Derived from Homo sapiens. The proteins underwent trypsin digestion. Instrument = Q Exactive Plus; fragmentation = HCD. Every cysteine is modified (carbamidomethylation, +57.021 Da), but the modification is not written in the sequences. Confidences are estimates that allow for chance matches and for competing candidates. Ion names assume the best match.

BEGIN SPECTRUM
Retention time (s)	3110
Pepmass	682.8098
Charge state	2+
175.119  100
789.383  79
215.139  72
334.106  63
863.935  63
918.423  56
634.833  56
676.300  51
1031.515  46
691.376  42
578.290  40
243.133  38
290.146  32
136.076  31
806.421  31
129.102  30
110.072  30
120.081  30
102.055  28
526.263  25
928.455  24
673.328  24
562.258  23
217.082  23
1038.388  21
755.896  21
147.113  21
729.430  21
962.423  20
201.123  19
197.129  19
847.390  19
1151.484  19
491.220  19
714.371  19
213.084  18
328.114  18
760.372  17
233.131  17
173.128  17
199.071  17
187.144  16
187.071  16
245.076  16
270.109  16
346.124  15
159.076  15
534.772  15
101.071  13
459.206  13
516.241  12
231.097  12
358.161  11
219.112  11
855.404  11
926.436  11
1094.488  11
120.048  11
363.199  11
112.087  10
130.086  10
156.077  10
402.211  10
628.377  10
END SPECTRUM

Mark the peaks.
102.055  immonium E
112.087  immonium R-NH3
159.076  a2
175.119  y1
187.071  b2
270.109  b3-CH4SO
290.146  y2
334.106  b3
491.220  y4
562.258  y5
676.300  y6
789.383  y7
918.423  y8
1031.515  y9

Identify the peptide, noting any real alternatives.
DAM(+15.99)LELNASNDR
Confidence in the match: 0.99
Other candidates: -

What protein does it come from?
Replication factor C subunit 2 (RFC2, P35250), residues 100 to 111.